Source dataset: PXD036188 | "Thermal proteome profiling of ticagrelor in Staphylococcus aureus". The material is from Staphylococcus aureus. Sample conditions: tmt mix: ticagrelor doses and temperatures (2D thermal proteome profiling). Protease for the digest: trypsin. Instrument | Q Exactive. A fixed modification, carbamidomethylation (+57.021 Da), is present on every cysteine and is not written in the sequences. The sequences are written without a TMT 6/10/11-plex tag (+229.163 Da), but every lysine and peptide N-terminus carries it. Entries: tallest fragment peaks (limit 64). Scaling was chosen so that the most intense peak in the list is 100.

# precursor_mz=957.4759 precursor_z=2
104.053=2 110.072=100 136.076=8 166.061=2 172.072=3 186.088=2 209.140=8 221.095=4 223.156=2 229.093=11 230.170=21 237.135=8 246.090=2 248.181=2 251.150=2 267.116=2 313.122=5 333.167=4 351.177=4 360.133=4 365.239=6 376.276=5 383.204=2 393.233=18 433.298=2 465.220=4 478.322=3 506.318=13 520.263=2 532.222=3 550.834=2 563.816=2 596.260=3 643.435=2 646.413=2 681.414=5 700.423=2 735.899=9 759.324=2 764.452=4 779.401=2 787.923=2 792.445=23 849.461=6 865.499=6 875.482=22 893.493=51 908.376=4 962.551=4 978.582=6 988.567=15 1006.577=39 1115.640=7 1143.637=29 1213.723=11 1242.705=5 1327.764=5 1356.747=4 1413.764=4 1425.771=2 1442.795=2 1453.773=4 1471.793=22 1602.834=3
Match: YITGQTIHVNGGMYM
Confidence: 0.99
Runners-up: n/a
PTMs: only the fixed ones; Share of listed intensity explained: 81%; Backbone bonds with an ion: 11 of 14; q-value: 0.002; Species: Staphylococcus aureus; Neutral mass: 1912.937 Da; Residues whose order the peaks leave open: T3-Q5, Y14-M15
Peaks accounted for:
104.053=2[immonium M] 110.072=100[immonium H] 136.076=8[immonium Y] 166.061=2[?] 172.072=3[int(NG)] 186.088=2[int(GQ)] 209.140=8[int(HV-CO)] 221.095=4[?] 223.156=2[int(IH-CO)] 229.093=11[int(NGG)] 230.170=21[intact tag] 237.135=8[int(HV)] 246.090=2[int(GGM)] 248.181=2[?] 251.150=2[int(IH)] 267.116=2[?] 313.122=5[y2] 333.167=4[?] 351.177=4[int(HVN)] 360.133=4[int(NGGM)] 365.239=6[a1] 376.276=5[?] 383.204=2[?] 393.233=18[b1] 433.298=2[?] 465.220=4[?] 478.322=3[a2] 506.318=13[b2] 520.263=2[?] 532.222=3[?] 550.834=2[?] 563.816=2[?] 596.260=3[?] 643.435=2[?] 646.413=2[?] 681.414=5[?] 700.423=2[?] 735.899=9[b12 2+] 759.324=2[?] 764.452=4[a5] 779.401=2[?] 787.923=2[?] 792.445=23[b5] 849.461=6[?] 865.499=6[a6] 875.482=22[b6-H2O] 893.493=51[b6] 908.376=4[y8] 962.551=4[?] 978.582=6[a7] 988.567=15[b7-H2O] 1006.577=39[b7] 1115.640=7[a8] 1143.637=29[b8] 1213.723=11[?] 1242.705=5[b9] 1327.764=5[?] 1356.747=4[b10] 1413.764=4[b11] 1425.771=2[?] 1442.795=2[?] 1453.773=4[b12-NH3] 1471.793=22[?] 1602.834=3[?]